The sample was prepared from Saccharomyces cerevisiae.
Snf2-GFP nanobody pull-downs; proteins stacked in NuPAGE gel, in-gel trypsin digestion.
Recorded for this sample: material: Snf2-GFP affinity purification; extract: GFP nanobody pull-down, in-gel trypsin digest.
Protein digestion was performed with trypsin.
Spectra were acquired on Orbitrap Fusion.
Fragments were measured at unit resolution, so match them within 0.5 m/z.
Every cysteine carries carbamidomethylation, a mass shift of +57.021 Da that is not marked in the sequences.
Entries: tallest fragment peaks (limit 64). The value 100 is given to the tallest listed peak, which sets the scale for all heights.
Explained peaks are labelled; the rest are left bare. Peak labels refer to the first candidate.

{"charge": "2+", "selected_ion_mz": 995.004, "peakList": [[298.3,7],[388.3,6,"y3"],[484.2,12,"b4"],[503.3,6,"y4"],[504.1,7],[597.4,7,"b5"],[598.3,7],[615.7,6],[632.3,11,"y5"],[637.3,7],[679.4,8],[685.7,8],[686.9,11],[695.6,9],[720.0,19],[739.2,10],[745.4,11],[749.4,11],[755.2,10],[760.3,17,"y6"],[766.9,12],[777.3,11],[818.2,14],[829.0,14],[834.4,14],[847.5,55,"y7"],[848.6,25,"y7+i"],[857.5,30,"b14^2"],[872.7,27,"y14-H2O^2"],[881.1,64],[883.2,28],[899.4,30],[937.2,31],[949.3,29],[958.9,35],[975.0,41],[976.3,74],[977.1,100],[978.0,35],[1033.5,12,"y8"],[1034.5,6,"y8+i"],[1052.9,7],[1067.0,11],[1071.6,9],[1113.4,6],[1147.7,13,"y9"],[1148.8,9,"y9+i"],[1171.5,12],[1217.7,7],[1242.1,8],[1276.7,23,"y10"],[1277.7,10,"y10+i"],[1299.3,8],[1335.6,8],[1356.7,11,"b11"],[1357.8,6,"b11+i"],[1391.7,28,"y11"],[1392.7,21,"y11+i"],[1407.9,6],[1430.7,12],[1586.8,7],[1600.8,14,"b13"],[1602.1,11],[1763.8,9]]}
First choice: ILEQIDENWSKEDLQK picked at isotope +1
Confidence in the match: near certain, 99%
PTMs: none | Chemical formula: C87H138N22O31 | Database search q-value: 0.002 | Protein: SWI/SNF complex subunit SWI3 (SWI3, P32591) | Protein positions: 519-534 | Taxon: Saccharomyces cerevisiae | Observed mass: 1987.993 Da (M+1 peak)